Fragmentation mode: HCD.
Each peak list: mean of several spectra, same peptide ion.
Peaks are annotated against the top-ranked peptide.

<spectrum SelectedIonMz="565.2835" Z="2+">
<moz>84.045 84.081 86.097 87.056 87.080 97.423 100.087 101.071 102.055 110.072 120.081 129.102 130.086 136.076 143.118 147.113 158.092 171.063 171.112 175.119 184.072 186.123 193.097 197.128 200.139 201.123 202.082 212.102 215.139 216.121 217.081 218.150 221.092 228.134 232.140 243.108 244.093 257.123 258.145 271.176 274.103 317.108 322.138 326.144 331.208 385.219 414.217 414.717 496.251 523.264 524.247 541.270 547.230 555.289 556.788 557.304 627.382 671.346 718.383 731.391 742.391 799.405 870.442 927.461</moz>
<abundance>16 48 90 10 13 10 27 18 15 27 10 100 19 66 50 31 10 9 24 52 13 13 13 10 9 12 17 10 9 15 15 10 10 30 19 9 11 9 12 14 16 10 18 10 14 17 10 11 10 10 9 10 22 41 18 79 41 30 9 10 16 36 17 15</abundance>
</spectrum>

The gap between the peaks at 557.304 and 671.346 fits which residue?
A difference of 114.042 is observed; it matches asparagine (N), residue mass 114.043.

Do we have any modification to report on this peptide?
Yes. To report: dioxidation on L2.

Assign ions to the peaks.
imm. E-H2O (84.045); imm. L/I (86.097); imm. N (87.056); imm. E (102.055); y1-NH3 (158.092); y1 (175.119); y2 (232.140); int GAN (243.108); int GAGA (257.123); y3 (331.208); y5 (557.304); y6 (671.346); y8 (799.405); y9 (870.442); y10 (927.461)

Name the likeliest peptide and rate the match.
#1 GL[Dioxidation]GAGANPEVGR (very strong, 99%)

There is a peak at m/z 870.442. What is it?
The signal at m/z 870.442 is annotated y9: the last 9 residues (AGANPEVGR), charge 1+.

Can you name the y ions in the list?
y1, y2, y3, y5, y6, y8, y9 and y10.

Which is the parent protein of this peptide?
Cell division protein FtsZ (ftsZ, P0A9A6), residues 67 to 78.